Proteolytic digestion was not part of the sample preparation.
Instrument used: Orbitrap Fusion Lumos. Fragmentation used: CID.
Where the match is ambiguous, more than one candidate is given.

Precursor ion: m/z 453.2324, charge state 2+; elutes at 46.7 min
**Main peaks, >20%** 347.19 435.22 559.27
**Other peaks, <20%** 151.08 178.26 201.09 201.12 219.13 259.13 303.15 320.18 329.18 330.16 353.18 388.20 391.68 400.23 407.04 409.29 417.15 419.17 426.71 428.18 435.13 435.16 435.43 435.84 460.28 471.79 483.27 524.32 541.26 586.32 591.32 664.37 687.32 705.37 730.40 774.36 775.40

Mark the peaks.
219.13 y2 | 347.19 y3 | 460.28 y4 | 201.09 b2 | 559.27 b6 | 687.32 b7 | 774.36 b8 | 201.12 y2-18 | 329.18 y3-18 | 330.16 y3-17 | 428.18 b5-18 | 541.26 b6-18

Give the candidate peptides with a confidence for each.
AESSAIQSI
Estimated probability: 99%